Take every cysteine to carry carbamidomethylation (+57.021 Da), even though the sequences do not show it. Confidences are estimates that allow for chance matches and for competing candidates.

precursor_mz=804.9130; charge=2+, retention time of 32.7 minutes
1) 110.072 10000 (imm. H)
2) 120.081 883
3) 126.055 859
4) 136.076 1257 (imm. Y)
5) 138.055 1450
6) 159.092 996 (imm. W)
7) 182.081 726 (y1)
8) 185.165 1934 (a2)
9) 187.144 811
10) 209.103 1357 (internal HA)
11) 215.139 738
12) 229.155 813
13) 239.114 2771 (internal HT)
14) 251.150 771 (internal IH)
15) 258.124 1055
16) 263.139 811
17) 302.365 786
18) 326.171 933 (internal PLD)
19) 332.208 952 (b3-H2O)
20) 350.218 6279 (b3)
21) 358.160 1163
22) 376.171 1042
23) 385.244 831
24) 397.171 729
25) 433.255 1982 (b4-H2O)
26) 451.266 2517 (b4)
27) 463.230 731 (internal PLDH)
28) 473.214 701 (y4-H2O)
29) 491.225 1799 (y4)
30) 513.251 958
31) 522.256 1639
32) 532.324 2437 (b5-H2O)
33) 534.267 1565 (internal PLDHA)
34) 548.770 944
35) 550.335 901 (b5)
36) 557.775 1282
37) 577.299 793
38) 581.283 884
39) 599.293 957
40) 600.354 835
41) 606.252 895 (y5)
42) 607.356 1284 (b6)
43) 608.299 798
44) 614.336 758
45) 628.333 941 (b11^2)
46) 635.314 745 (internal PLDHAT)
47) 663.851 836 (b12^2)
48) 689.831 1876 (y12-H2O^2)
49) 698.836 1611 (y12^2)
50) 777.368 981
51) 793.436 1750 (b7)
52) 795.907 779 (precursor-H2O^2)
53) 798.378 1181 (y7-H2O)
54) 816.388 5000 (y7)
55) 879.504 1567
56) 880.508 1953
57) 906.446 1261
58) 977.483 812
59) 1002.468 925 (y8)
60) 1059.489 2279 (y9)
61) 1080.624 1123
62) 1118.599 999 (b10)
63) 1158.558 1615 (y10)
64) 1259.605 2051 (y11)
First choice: VIHTVGWPLDHATY, probability 99%
Calculated mass: 1607.8096 Da | Precursor error: +1.1 ppm | Share of listed intensity explained: 69% | Backbone bonds with an ion: 11 of 13 | Termini: one end was not made by the enzyme | Residues the ladder does not order: V1-I2, P8-L9

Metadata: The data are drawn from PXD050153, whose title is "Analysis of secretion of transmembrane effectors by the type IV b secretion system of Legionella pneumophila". Material from Legionella pneumophila was analysed. Protease for the digest: trypsin. Fragmentation: HCD; instrument: Q Exactive.